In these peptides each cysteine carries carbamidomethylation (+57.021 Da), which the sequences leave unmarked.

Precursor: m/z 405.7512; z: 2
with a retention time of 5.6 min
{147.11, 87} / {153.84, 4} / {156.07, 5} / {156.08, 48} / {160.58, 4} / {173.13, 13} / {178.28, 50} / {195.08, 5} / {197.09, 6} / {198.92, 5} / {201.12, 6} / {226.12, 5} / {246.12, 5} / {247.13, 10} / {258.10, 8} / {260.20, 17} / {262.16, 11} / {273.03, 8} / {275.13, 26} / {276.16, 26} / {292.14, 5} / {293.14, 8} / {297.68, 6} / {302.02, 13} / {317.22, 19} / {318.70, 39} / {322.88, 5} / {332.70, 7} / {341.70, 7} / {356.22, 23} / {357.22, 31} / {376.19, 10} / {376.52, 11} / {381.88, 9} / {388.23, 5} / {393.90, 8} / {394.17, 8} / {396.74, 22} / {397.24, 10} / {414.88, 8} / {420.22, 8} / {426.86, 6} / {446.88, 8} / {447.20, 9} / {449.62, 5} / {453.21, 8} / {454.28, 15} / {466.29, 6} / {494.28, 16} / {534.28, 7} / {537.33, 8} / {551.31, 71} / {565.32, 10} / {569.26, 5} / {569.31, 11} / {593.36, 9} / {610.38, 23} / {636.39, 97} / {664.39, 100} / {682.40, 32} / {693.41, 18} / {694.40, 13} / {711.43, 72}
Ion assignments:
- b6, 664.39
- a6, 636.39
- y1, 147.11
- y6, 711.43
- b5, 551.31
- b3, 357.22
- b5²⁺, 276.16
- y5, 610.38
- y6²⁺, 356.22
- parent-H2O²⁺, 396.74
- y3, 317.22
- y6-H2O, 693.41
- y2, 260.20
- b4, 494.28
- y4, 454.28
- y6-NH3, 694.40
- a2, 173.13
- parent-NH3²⁺, 397.24
- y5-NH3, 593.36
- b5-NH3, 534.28
- b6²⁺, 332.70
- a4, 466.29
- b2, 201.12
Assignment: VTRHGLK
Certainty: 99%
Close rivals: -
Elemental formula: C35H63N13O9; From protein: Coatomer subunit gamma-1 (COPG1, Q9Y678); Protein's organism: Homo sapiens; Measured neutral mass: 809.488 Da

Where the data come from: Species in the dataset: Homo sapiens and Mus musculus. Sample conditions: genotype: JMJD5 wild type. The protein sample was treated with trypsin for digestion. Recorded with HCD fragmentation (instrument: Orbitrap Fusion Lumos).